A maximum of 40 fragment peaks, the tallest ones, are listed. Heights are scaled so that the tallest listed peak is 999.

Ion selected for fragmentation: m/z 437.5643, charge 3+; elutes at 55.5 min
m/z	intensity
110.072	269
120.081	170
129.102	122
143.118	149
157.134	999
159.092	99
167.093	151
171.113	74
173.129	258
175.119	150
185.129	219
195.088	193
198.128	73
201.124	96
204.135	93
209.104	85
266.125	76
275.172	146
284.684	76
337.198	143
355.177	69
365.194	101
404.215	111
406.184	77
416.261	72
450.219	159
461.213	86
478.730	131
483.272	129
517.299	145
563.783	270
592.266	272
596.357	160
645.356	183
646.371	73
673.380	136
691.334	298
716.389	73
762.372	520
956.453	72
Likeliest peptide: ALGLGHAVWC[Carbamidomethyl]AR [secure, 99%]
Calculated monoisotopic mass: 1309.6714 Da
Precursor mass error: -0.2 ppm
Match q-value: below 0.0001
Protein: UTP--glucose-1-phosphate uridylyltransferase (Pden_2297, A1B4E4)
Location: 109-120
Observed mass: 1309.671 Da
Annotation: 157.134 = a2, 762.372 = y6, 691.334 = y5, 592.266 = y4, 563.783 = y10^2+, 110.072 = Imm-H, 185.129 = b2, 195.088 = int. GH, 450.219 = y7^2+, 167.093 = int. GH-CO, 175.119 = y1, 143.118 = int. LG-CO, 478.730 = y8^2+, 365.194 = int. GLGH, 159.092 = Imm-W, 209.104 = int. HA, 406.184 = y3, 266.125 = int. GHA, 171.113 = int. LG, 956.453 = y8
Likely also present: KPAWIAGALEAGK, 3+, precursor 437.92. Ions: 204.135 = y2, 275.172 = y3, 404.215 = y4, 483.272 = b4, 517.299 = y5, 596.357 = b5, 645.356 = y7

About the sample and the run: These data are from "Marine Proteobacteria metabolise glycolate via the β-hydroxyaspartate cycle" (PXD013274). Sample species: Paracoccus denitrificans PD1222. Conditions of this sample: strain: PD1222; material: cells; time: mid-exponential phase; extract: SDS lysate, tryptic peptides (SP3). The protease here was trypsin. Instrument = Q Exactive.